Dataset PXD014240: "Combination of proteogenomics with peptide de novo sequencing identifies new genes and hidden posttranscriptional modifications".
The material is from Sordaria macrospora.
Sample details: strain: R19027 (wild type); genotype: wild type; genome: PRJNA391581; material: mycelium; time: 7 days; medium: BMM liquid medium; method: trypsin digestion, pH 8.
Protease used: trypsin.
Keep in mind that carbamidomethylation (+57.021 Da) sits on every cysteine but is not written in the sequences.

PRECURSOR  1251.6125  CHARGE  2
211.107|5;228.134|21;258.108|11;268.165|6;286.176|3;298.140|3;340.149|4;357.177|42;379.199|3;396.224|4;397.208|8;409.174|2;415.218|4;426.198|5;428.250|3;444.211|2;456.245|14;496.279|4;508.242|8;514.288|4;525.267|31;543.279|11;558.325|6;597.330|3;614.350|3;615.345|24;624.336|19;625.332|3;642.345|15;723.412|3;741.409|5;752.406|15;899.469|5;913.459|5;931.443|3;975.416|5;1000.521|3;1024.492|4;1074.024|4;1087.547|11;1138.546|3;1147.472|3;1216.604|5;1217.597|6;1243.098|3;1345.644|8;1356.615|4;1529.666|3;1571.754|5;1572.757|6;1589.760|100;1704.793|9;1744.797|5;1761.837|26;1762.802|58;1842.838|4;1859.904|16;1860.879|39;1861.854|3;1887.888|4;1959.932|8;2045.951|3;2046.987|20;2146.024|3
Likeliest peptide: VQEVSVVGDPFEESTFHGPQVSK (0.99)
Modified residues: none | Molecular formula: C111H168N28O38 | Theoretical neutral mass: 2501.2074 Da | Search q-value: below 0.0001 | Taxon: Sordaria macrospora | Measured neutral mass: 2501.210 Da | Order taken from the database: V1-Q2, P10-F11, P19-K23
Peaks accounted for: 1589.76 y14, 357.18 b3, 1860.88 y17, 525.27 b5-H2O, 1761.84 y16, 615.35 y6, 228.13 b2, 2046.99 y19, 624.34 b6-H2O, 752.41 y7, 642.35 b6, 456.25 b4, 258.11 QE internal, 543.28 b5, 1087.55 y10, 1704.79 y15, 1345.64 y12, 1959.93 y18, 1217.60 y11 M+1, 268.17 VSV-H2O internal, 558.33 y5, 1572.76 y14-NH3, 211.11 b2-NH3, 1744.80 y16-NH3, 899.47 y8, 741.41 b7, 1571.75 y14-H2O, 913.46 b9, 1216.60 y11, 1887.89 b17, 340.15 b3-NH3, 1842.84 y17-H2O, 415.22 EVSV internal, 286.18 VSV internal, 1243.10 precursor-NH3^2+, 625.33 b6-NH3, 723.41 b7-H2O, 1000.52 y9, 428.25 a4, 597.33 y6-H2O, 614.35 a6, 2146.02 y20, 444.21 QEVS internal